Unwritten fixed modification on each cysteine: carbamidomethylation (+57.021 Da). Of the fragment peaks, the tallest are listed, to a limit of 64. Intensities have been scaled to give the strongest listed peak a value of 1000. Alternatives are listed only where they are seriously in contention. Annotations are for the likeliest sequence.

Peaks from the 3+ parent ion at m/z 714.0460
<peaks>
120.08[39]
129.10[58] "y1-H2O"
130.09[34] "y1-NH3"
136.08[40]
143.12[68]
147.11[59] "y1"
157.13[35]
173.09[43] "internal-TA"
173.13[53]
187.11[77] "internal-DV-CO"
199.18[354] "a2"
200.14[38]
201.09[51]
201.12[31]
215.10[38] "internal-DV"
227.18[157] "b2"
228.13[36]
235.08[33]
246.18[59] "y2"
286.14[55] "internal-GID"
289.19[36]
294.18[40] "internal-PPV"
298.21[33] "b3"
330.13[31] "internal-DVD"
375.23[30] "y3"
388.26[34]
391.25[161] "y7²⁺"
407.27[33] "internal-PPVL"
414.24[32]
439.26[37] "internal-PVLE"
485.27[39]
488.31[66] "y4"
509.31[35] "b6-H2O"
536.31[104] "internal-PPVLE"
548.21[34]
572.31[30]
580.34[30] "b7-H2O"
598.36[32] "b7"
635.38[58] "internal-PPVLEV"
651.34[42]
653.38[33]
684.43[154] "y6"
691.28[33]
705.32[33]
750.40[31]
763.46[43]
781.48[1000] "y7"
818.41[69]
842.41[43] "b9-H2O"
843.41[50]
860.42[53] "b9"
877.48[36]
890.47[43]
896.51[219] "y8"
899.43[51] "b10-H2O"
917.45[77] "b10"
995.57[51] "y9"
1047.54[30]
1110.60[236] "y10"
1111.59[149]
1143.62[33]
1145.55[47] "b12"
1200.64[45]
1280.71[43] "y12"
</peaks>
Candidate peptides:
1. IIAGTAAN(+0.98)M(+15.99)GIDVDPPVLEVK - 0.99
Calculated mass: 2139.1133 Da
Explained intensity: 73%
Backbone bonds with an ion: 14 of 20
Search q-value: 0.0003
Species: Pisum sativum
Neutral mass: 2139.116 Da
Stretches of unproven order: G4-A7, N8-M9, P16-V17

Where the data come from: Organism(s): Lathyrus oleraceus. Conditions of this sample: material: chloroplast membrane fraction; extract: sucrose gradient membrane fraction, in-gel tryptic digest. Digestion enzyme: trypsin. Source instrument: Orbitrap Eclipse.